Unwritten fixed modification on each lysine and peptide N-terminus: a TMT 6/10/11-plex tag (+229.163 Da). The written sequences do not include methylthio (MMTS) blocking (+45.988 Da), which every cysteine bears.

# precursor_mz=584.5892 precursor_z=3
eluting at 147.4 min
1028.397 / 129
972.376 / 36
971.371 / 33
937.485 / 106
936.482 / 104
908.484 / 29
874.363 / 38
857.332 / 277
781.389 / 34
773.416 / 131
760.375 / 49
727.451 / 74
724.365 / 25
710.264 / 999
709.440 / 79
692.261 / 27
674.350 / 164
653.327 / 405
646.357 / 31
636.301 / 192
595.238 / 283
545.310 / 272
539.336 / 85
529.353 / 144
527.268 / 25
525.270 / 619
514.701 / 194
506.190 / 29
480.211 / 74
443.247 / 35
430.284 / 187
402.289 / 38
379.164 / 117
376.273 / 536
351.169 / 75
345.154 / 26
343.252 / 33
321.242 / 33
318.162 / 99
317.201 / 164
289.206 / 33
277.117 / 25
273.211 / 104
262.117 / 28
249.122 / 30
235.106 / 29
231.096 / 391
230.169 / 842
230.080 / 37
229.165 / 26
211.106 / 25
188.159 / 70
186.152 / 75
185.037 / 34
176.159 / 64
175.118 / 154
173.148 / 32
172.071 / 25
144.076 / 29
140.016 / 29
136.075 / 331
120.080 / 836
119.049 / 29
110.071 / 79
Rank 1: CTDDFNGAQCK
How sure: near certain
Runners-up: -
Modified residues: only the fixed ones | Formula: C65[13C]8H116N16[15N]2O23S4 | Precursor mass error: -5.4 ppm | Matched intensity: 60% | Bond coverage: 10 of 10 | Measured neutral mass: 1750.746 Da
Assignments:
| m/z | ion |
|---|---|
| 120.080 | imm F |
| 144.076 | int. NG-28 |
| 172.071 | int. NG |
| 230.169 | intact tag |
| 262.117 | int. FN |
| 351.169 | a1 |
| 376.273 | y1 |
| 379.164 | b1 |
| 480.211 | b2 |
| 525.270 | y2 |
| 595.238 | b3 |
| 636.301 | y3-17 |
| 653.327 | y3 |
| 710.264 | b4 |
| 724.365 | y4 |
| 781.389 | y5 |
| 857.332 | b5 |
| 971.371 | b6 |
| 972.376 | b6 iso1 |
| 1028.397 | b7 |

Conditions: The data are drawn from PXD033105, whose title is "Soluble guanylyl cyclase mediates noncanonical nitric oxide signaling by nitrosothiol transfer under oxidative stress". The study covers Mus musculus and Rattus norvegicus. Peptides were produced with trypsin as the protease. The data come from Q Exactive HF.